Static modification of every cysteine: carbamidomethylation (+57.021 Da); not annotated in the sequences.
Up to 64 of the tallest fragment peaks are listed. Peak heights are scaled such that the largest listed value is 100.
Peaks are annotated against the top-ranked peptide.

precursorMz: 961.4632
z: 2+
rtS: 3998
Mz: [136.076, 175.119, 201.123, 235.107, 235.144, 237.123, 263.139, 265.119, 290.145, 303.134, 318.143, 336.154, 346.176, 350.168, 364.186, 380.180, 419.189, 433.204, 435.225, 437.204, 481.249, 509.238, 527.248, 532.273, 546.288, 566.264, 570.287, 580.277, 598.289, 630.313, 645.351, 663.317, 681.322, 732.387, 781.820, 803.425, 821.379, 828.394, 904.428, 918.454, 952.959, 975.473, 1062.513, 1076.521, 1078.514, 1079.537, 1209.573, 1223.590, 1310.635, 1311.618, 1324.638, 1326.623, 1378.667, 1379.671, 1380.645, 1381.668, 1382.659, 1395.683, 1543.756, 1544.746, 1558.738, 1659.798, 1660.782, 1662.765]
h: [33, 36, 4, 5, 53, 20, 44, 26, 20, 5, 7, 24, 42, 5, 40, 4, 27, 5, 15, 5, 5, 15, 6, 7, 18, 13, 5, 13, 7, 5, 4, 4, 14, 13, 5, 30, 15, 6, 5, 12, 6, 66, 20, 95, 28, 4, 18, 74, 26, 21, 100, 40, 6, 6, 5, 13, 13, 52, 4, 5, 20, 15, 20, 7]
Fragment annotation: 175.119 [y1+], 290.145 [y2+], 433.204 [y3+], 546.288 [y4+], 645.351 [y5+], 732.387 [y6+], 803.425 [y7+], 918.454 [y8+], 975.473 [y9+], 1076.521 [y10+], 1223.590 [y11+], 1324.638 [y12+], 1395.683 [y13+], 1558.738 [y14+], 1659.798 [y15+], 263.139 [b2+], 364.186 [b3+], 527.248 [b4+], 598.289 [b5+], 346.176 [b3-H2O+], 509.238 [b4-H2O+], 580.277 [b5-H2O+], 681.322 [b6-H2O+], 828.394 [b7-H2O+], 235.144 [a2+], 201.123 [internal VT], 235.107 [internal YA], 237.123 [internal TY-CO], 265.119 [internal TY], 318.143 [internal TYA-H2O], 336.154 [internal TYA], 435.225 [internal VTYA], 437.204 [internal TYAT], 136.076 [Y immonium]
Putative peptide: YVTYATFTGDASVLE(+14.02)DR (highly likely)
Modified residues: methylation on E15 | Matched intensity: 73% | Bonds covered: 15 of 16 | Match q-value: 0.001 | Measured neutral mass: 1920.912 Da

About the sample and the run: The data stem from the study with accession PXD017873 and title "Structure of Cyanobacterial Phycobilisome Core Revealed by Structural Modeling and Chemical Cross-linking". The origin of the sample is Synechocystis sp. PCC 6803 substr. GT-S. Sample details: treatment: BS3 chemical cross-linking. Enzyme: trypsin. Mass spectrometer: Q Exactive HF.